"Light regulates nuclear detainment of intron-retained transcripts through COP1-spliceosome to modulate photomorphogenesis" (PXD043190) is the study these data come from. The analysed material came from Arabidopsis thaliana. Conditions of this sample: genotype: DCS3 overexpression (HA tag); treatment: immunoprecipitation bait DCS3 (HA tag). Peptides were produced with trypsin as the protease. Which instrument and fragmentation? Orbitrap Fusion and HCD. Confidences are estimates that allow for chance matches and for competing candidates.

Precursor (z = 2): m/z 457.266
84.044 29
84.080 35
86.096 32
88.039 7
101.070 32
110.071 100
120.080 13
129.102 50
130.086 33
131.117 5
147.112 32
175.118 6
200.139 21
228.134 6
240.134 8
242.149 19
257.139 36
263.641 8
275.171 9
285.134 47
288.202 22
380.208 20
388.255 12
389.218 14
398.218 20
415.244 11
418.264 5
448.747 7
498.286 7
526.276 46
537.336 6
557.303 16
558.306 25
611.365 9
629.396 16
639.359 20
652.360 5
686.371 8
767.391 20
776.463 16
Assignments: 110.071 H immonium; 129.102 y1-H2O; 285.134 b2; 526.276 b4; 257.139 a2; 84.080 K-NH3 immonium; 130.086 y1-NH3; 86.096 L/I immonium; 101.070 Q immonium; 147.112 y1; 84.044 Q-NH3 immonium; 380.208 b3-H2O; 398.218 b3; 639.359 b5; 242.149 LQ internal; 629.396 y5; 776.463 y6; 389.218 FLQ internal; 120.080 F immonium; 388.255 y3; 275.171 y2; 611.365 a5; 263.641 b4++; 448.747 precursor-NH3++
Candidate sequences:
1) HFLQLQK	almost certain
Modified residues: none; Calculated monoisotopic mass: 912.5181 Da; Explained intensity: 79%; Observed mass: 912.517 Da